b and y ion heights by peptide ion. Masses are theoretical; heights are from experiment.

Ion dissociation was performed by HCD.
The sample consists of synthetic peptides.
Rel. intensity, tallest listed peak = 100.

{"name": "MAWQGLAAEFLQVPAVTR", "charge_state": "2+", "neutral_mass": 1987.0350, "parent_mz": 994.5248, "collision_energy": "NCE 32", "peaks": [[175.119, 13, "y(1)"], [203.085, 9, "b(2)"], [276.167, 13, "y(2)"], [375.235, 5, "y(3)"], [389.164, 16, "b(3)"], [446.272, 3, "y(4)"], [517.223, 6, "b(4)"], [543.325, 100, "y(5)"], [574.244, 8, "b(5)"], [642.393, 24, "y(6)"], [687.328, 4, "b(6)"], [758.365, 3, "b(7)"], [770.452, 16, "y(7)"], [829.403, 2, "b(8)"], [883.536, 15, "y(8)"], [958.445, 2, "b(9)"], [1030.604, 19, "y(9)"], [1105.514, 1, "b(10)"], [1159.647, 18, "y(10)"], [1218.598, 1, "b(11)"], [1230.684, 26, "y(11)"], [1301.721, 28, "y(12)"], [1346.656, 1, "b(12)"], [1414.805, 5, "y(13)"], [1471.827, 22, "y(14)"], [1599.885, 3, "y(15)"], [1785.965, 1, "y(16)"]]}

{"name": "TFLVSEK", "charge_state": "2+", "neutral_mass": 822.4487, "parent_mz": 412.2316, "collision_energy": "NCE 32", "peaks": [[147.113, 17, "y(1)"], [249.123, 35, "b(2)"], [276.155, 11, "y(2)"], [361.708, 3, "y(6)(2+)"], [362.207, 5, "b(3)"], [363.187, 60, "y(3)"], [462.256, 41, "y(4)"], [575.340, 100, "y(5)"], [722.408, 15, "y(6)"]]}

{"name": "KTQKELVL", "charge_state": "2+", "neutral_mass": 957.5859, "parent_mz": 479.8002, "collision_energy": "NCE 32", "peaks": [[132.102, 92, "y(1)"], [230.150, 18, "b(2)"], [231.170, 84, "y(2)"], [308.177, 11, "b(5)(2+)"], [344.254, 2, "y(3)"], [358.208, 56, "b(3)"], [364.719, 57, "b(6)(2+)"], [414.253, 72, "b(7)(2+)"], [473.297, 2, "y(4)"], [486.303, 38, "b(4)"], [601.392, 11, "y(5)"], [615.346, 37, "b(5)"], [728.430, 100, "b(6)"], [827.499, 54, "b(7)"], [830.498, 30, "y(7)"]]}

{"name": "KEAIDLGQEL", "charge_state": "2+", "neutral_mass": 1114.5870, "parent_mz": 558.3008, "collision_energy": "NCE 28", "peaks": [[132.102, 49, "y(1)"], [258.145, 11, "b(2)"], [261.145, 24, "y(2)"], [279.150, 1, "b(5)(2+)"], [329.182, 15, "b(3)"], [335.692, 5, "b(6)(2+)"], [364.203, 14, "b(7)(2+)"], [389.203, 5, "y(3)"], [442.266, 41, "b(4)"], [446.225, 7, "y(4)"], [492.753, 14, "b(9)(2+)"], [557.293, 46, "b(5)"], [559.309, 4, "y(5)"], [670.377, 71, "b(6)"], [674.336, 6, "y(6)"], [727.398, 42, "b(7)"], [787.420, 1, "y(7)"], [855.457, 100, "b(8)"], [984.500, 61, "b(9)"]]}

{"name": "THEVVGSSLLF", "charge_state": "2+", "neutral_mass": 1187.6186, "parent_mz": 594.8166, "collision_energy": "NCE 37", "peaks": [[166.086, 76, "y(1)"], [239.114, 53, "b(2)"], [279.170, 40, "y(2)"], [283.650, 1, "b(5)(2+)"], [312.161, 6, "b(6)(2+)"], [355.677, 1, "b(7)(2+)"], [368.156, 100, "b(3)"], [467.225, 100, "b(4)"], [566.293, 75, "b(5)"], [623.315, 35, "b(6)"], [710.347, 23, "b(7)"], [797.379, 38, "b(8)"], [910.463, 11, "b(9)"], [1023.547, 2, "b(10)"]]}

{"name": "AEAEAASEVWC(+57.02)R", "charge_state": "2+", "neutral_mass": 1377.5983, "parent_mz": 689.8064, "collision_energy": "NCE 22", "peaks": [[175.119, 15, "y(1)"], [201.087, 60, "b(2)"], [272.124, 55, "b(3)"], [335.150, 28, "y(2)"], [401.167, 38, "b(4)"], [472.204, 39, "b(5)"], [489.727, 4, "y(8)(2+)"], [521.229, 65, "y(3)"], [543.241, 45, "b(6)"], [554.248, 5, "y(9)(2+)"], [589.767, 37, "y(10)(2+)"], [620.297, 40, "y(4)"], [630.273, 12, "b(7)"], [654.288, 4, "y(11)(2+)"], [749.340, 34, "y(5)"], [759.316, 11, "b(8)"], [836.372, 100, "y(6)"], [858.384, 21, "b(9)"], [907.409, 84, "y(7)"], [978.446, 66, "y(8)"], [1044.463, 6, "b(10)"], [1107.489, 23, "y(9)"], [1178.526, 24, "y(10)"], [1204.494, 4, "b(11)"]]}